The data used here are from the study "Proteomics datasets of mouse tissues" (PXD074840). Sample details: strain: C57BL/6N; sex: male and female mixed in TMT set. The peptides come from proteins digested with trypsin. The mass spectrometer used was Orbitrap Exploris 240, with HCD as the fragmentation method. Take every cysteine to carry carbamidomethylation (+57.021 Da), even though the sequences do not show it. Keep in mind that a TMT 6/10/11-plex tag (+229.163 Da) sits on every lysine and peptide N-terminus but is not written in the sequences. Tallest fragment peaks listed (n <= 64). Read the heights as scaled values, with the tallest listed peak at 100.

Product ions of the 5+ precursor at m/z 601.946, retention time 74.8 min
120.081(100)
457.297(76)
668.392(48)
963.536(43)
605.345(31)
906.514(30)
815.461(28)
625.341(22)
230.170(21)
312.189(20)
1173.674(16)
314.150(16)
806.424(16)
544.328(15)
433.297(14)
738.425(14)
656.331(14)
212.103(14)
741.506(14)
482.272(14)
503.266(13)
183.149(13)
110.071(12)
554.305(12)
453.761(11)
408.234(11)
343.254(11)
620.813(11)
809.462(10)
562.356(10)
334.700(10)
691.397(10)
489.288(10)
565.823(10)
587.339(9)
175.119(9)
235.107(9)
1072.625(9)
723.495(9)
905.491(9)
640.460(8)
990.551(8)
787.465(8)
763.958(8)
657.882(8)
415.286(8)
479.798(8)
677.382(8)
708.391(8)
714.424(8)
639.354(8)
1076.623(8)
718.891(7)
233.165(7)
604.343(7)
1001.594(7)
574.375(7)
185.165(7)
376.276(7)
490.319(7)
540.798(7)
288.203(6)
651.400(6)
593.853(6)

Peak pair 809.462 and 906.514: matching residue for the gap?
The two peaks differ by 97.052; this matches proline (P), residue mass 97.053.

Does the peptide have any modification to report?
No reportable modification.

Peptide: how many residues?
Length: 23 residues.

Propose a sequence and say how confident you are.
LNPNFLVDFGKEPLGPALAHELR [0.99]

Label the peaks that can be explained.
ion	m/z
y1	175.12
y2	288.20
y4	554.31
y5	625.34
y6	738.43
y7	809.46
y8	906.51
y8++	453.76
y9	963.54
y9++	482.27
y10	1076.62
y11	1173.67
y11++	587.34
b1	343.25
b2	457.30
b4	668.39
b5	815.46
a5	787.47
int NP	212.10
int GK	415.29
int GKE	544.33
int FGK	562.36
int DFGK	677.38
int FGKE	691.40
immonium H	110.07
immonium F	120.08
tag ion	230.17

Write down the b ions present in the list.
b1, b2, b4 and b5.

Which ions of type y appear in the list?
y1, y2, y4, y5, y6, y7, y8, y9, y10 and y11.